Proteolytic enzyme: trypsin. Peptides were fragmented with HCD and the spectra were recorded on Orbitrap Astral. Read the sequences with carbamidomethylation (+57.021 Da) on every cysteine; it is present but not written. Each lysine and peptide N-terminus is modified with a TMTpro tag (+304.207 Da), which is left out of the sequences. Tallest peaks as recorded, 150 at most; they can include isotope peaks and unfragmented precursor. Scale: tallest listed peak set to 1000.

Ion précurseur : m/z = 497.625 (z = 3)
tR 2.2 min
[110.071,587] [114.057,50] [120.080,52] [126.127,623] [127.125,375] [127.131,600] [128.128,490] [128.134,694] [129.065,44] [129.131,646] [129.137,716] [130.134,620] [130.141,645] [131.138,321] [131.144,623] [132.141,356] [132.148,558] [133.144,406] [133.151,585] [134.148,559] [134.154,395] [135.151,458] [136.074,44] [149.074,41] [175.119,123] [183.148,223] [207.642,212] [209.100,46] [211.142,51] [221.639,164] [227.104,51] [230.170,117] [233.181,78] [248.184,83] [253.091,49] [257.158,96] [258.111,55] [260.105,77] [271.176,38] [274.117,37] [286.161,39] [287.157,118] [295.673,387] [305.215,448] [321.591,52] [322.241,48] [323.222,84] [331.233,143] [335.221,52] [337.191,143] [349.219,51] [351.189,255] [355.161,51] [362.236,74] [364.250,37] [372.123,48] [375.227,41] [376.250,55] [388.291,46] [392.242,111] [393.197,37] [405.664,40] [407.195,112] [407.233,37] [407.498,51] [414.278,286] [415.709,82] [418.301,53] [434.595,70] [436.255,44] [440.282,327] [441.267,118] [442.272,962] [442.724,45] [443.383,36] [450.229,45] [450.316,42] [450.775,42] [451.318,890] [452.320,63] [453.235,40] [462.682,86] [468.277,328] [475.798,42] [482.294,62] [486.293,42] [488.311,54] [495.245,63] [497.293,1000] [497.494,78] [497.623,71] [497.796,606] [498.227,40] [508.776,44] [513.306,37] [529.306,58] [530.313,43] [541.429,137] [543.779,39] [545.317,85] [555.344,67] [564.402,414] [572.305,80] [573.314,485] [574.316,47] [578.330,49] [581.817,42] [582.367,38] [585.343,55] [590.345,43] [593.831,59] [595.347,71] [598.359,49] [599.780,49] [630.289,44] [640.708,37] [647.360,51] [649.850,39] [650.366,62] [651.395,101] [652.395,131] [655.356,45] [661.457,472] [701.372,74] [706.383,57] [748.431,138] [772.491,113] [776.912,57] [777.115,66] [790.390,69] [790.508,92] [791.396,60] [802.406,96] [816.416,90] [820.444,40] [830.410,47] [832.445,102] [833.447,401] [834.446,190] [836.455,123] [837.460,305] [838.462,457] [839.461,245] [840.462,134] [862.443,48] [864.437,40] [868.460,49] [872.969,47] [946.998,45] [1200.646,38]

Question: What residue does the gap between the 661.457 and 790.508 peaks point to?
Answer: Taking the difference yields 129.051, in agreement with glutamate (E), residue mass 129.043.

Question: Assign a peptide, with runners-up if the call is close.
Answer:
1. HMQEPLK, probability 0.98

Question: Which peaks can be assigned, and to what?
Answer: 110.071 = H immonium, 126.127 = tag reporter, 127.125 = tag reporter, 127.131 = tag reporter, 128.128 = tag reporter, 128.134 = tag reporter, 129.131 = tag reporter, 129.137 = tag reporter, 130.134 = tag reporter, 130.141 = tag reporter, 131.138 = tag reporter, 131.144 = tag reporter, 132.141 = tag reporter, 132.148 = tag reporter, 133.144 = tag reporter, 133.151 = tag reporter, 134.148 = tag reporter, 134.154 = tag reporter, 135.151 = tag reporter, 183.148 = int. PL-28, 211.142 = int. PL, 221.639 = b1^2, 227.104 = int. EP, 260.105 = int. MQ, 287.157 = b2^2, 305.215 = whole tag, 331.233 = y3^2, 351.189 = b3^2, 355.161 = int. QEP, 407.195 = b4-17^2, 414.278 = a1, 415.709 = b4^2, 442.272 = b1, 450.775 = y5-18^2, 451.318 = y1, 452.320 = y1 iso1, 497.623 = prec^3, 545.317 = a2, 564.402 = y2, 573.314 = b2, 574.316 = b2 iso1, 661.457 = y3, 701.372 = b3, 772.491 = y4-18, 790.508 = y4, 830.410 = b4

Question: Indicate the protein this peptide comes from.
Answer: Microtubule-associated protein 1A (MAP1A, P78559), residues 684 to 690.

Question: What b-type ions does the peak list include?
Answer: b1, b2, b3 and b4.

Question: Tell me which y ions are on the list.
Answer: y1, y2, y3 and y4.